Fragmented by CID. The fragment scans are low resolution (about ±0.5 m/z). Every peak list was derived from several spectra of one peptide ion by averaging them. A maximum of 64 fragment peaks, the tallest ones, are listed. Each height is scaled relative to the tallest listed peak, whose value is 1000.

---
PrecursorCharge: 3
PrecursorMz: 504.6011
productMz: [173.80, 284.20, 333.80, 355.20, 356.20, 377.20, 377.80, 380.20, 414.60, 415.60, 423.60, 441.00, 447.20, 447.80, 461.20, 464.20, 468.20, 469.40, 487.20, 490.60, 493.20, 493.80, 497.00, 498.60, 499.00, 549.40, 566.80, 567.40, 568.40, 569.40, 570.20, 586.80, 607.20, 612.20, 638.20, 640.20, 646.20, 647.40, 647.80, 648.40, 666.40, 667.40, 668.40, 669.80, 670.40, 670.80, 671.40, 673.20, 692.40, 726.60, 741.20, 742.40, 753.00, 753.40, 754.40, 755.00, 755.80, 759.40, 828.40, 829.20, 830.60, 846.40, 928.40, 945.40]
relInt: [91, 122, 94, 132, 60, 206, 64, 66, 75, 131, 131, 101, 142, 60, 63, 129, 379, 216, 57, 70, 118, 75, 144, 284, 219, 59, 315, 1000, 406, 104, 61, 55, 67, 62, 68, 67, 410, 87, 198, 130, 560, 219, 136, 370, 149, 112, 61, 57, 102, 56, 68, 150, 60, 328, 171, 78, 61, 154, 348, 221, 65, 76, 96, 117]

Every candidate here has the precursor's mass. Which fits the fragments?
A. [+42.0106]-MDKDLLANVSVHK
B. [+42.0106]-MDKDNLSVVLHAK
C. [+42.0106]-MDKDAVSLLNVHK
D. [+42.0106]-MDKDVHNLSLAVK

Option B, [+42.0106]-MDKDNLSVVLHAK. Series b and y, matched ions: 10 for A, 19 for B, 6 for C and 6 for D.

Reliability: very high, 99%
Peak annotations:
y5 2+: 284.20
y6 2+: 333.80
y3: 355.20
y7 2+: 377.20
b6 2+: 380.20
b7 2+: 423.60
y12 3+: 447.20
b8-H2O 2+: 464.20
y4: 468.20
precursor-H2O 3+: 498.60
y5-H2O: 549.40
y5: 567.40
y5 isotope: 568.40
b5: 646.20
b11 2+: 647.80
y6: 666.40
y6 isotope: 667.40
y12 2+: 669.80
y7: 753.40
y7 isotope: 754.40
b6: 759.40
b7: 846.40
b8-NH3: 928.40
b8: 945.40